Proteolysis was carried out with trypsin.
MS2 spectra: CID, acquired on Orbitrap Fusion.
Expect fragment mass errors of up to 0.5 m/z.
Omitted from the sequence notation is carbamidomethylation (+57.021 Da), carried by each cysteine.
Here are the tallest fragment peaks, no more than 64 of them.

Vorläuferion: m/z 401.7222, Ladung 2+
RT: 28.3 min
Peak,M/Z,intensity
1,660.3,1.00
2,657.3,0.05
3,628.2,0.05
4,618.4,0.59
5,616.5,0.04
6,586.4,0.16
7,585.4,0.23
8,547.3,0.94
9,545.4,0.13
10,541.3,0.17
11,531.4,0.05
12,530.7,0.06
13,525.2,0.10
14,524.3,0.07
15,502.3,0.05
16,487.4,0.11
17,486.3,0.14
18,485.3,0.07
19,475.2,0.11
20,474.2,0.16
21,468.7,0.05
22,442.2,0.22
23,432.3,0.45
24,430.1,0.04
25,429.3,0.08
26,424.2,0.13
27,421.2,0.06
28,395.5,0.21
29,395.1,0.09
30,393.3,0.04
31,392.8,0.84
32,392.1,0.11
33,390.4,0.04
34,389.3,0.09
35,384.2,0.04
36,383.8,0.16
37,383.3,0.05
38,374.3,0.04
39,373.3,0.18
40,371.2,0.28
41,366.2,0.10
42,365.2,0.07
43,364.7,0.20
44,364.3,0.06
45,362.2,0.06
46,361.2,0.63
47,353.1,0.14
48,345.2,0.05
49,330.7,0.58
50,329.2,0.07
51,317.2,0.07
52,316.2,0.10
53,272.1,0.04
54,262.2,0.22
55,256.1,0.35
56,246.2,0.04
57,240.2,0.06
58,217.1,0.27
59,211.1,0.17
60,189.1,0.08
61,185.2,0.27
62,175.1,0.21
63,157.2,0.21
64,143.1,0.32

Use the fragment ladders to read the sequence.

The precursor at m/z 401.7222 with charge 2+ has a neutral mass of 801.430 Da.

y ladder, read from the C-terminal end, beginning with water plus a proton (19.018):
y1 175.1: +156.1 = R
y2 262.2: +87.1 = S
y3 361.2: +99.0 = V
y4 432.3: +71.1 = A
y5 547.3: +115.0 = D
y6 660.3: +113.0 = L/I
What is left from the last y ion to MH+: 142.1 = possibly A + A

For the b series, read from the N-terminus and start from a proton (1.007):
b2 143.1: +142.1 = possibly A + A
b3 256.1: +113.0 = L/I
b4 371.2: +115.1 = D
b5 442.2: +71.0 = A
b6 541.3: +99.1 = V
b7 628.2: +86.9 = S
Final b -> MH+ less water: 156.2 = R

Sequence with mass gaps: (142.1 Da)LDAVSR. Read L as L or I.

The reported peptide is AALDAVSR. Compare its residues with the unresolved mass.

The gap of 142.1 is AA, calculated 142.074.
The whole peptide comes to 801.434 Da, against 801.430 measured.

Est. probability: 0.99
Labelled peaks: 175.1 [y1+]; 262.2 [y2+]; 361.2 [y3+]; 432.3 [y4+]; 547.3 [y5+]; 660.3 [y6+]; 330.7 [y6++]; 366.2 [y7++]; 143.1 [b2+]; 256.1 [b3+]; 371.2 [b4+]; 442.2 [b5+]; 541.3 [b6+]; 628.2 [b7+]; 157.2 [y1-H2O+]; 353.1 [b4-H2O+]; 424.2 [b5-H2O+]; 392.8 [precursor-H2O++]; 362.2 [y3+ iso1]